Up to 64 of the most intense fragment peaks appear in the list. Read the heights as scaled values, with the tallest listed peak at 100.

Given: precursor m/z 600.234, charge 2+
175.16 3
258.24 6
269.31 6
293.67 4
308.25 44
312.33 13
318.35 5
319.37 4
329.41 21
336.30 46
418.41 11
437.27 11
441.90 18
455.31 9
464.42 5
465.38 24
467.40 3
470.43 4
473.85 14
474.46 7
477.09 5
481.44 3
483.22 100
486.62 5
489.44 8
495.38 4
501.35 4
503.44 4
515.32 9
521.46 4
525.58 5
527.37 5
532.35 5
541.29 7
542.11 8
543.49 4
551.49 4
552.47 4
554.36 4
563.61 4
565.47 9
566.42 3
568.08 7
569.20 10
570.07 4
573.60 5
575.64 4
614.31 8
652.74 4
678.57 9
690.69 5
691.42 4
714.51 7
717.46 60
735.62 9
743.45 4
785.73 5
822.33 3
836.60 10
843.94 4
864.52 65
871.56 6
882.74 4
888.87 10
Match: (cam)-DYFMPC(cam)PGR [60%] or D(cam)YFMPC(cam)PGR [10%] or another sequence or form [30%]
Same sequence; the site is what is uncertain.
Neutral mass: 1198.453 Da
Peak labels (top candidate):
y1 175.16
y3 329.41
y4 489.44
y6 717.46
y7 864.52
b2 336.30
b3 483.22
b4 614.31
b6 871.56
y3-17 312.33
b2-18 318.35
b3-18 465.38
a2 308.25
a3 455.31

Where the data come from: Sample source (organism): Homo sapiens. Conditions of this sample: material: cerebrospinal fluid; clinical group: pneumococcal meningitis; time: hospital admission, before antibiotics. Enzyme: trypsin. Acquisition details: instrument LTQ Orbitrap, fragmentation CID. MS2 resolution: low (0.5 m/z tolerance).